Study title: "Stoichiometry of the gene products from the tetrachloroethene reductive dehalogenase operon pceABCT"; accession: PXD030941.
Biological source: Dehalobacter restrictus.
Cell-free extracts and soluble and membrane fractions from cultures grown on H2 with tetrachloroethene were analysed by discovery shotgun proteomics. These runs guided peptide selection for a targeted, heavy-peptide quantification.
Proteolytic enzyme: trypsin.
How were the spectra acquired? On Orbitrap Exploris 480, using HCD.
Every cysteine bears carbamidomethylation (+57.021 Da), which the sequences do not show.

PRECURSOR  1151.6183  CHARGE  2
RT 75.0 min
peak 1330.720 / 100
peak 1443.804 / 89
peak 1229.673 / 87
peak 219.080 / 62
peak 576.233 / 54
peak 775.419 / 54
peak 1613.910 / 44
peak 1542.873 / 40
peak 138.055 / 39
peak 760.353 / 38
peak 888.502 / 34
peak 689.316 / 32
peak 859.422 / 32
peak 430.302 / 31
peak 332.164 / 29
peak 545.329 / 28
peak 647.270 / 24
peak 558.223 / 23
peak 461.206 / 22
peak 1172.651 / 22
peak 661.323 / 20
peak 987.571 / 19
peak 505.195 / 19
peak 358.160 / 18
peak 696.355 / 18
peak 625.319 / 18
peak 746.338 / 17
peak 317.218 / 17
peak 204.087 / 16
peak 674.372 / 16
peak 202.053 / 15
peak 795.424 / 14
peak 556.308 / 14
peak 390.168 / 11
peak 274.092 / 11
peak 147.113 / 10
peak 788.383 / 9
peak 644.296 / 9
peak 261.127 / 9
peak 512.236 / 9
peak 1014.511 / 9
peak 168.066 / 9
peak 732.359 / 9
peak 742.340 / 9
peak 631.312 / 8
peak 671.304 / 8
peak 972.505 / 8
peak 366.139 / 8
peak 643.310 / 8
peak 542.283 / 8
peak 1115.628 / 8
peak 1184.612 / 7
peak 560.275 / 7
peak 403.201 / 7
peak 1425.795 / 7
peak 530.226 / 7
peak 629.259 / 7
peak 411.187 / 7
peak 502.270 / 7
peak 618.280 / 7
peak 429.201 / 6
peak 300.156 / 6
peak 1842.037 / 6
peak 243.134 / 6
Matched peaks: y(1) +K = 147.113, y(3) +GL = 317.218, y(4) +L = 430.302, y(5) +D = 545.329, y(6) +E = 674.372, y(7) +T = 775.419, y(8) +I = 888.502, y(9) +V = 987.571, y(10) +Q = 1115.628, y(11) +G = 1172.651, y(12) +G = 1229.673, y(13) +T = 1330.720, y(14) +L = 1443.804, y(15) +V = 1542.873, y(16) +A = 1613.910, b(2) +AM(+15.99) = 219.080, b(3) +L = 332.164, b(4) +E = 461.206, b(5) +D = 576.233, b(6) +I = 689.316, b(7) +A = 760.353, b(8) +V = 859.422, b(9) +L = 972.505, y(14)-H2O = 1425.795, b(5)-CH4SO = 512.236, b(5)-H2O = 558.223, b(6)-CH4SO = 625.319, b(6)-H2O = 671.304, b(7)-CH4SO = 696.355, b(7)-H2O = 742.340, b(8)-CH4SO = 795.424, a(6) = 661.323, a(7) = 732.359, LE internal = 243.134, M(+15.99)L internal = 261.127, DIA internal = 300.156, LED internal = 358.160, M(+15.99)LE internal = 390.168, EDIA internal = 429.201, M(+15.99)LED internal = 505.195
Proposed sequence: AM(+15.99)LEDIAVLTGGQVITEDLGLK - 99%
Modified residues: oxidation on M2; Molecular formula: C100H172N24O35S; Calculated mass: 2301.2138 Da; Observed mass: 2301.222 Da